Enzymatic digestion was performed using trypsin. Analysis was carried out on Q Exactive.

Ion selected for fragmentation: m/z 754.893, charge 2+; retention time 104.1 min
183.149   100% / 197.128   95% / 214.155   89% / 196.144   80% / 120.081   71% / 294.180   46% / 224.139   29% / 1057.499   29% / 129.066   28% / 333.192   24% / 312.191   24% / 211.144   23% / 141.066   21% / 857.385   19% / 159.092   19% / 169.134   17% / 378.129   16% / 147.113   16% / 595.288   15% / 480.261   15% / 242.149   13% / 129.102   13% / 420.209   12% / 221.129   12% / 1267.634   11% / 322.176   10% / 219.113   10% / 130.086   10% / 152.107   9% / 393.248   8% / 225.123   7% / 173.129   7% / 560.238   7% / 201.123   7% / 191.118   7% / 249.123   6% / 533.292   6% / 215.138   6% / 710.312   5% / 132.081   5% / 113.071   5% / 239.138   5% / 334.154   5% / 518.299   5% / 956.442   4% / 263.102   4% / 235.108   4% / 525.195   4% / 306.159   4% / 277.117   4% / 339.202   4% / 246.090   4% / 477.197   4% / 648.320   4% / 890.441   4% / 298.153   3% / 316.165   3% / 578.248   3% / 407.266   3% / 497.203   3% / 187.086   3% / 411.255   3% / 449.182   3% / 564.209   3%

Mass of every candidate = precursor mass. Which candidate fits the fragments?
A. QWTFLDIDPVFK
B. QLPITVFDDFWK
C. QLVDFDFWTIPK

It is B, QLPITVFDDFWK. The matched b and y ions number 3 for A, 11 for B and 3 for C.

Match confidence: 0.99
Annotated peaks: 120.081 (imm(F)), 129.102 (y1-H2O), 130.086 (y1-NH3), 147.113 (y1), 159.092 (imm(W)), 214.155 (a2), 224.139 (b2-H2O), 225.123 (b2-NH3), 242.149 (b2), 294.180 (internal PIT-H2O), 312.191 (internal PIT), 316.165 (y2-NH3), 322.176 (b3-NH3), 333.192 (y2), 339.202 (b3), 378.129 (internal FDD), 449.182 (internal DFW), 477.197 (internal VFDD), 480.261 (y3), 525.195 (internal FDDF), 564.209 (internal DDFW), 595.288 (y4), 710.312 (y5), 857.385 (y6), 956.442 (y7), 1057.499 (y8), 1267.634 (y10)
Probable co-eluting peptide: FALMNMDGITFEELDLSGEK [z=3] - 219.113 (b2), 420.209 (y4), 533.292 (y5), 648.320 (y6), 890.441 (y8)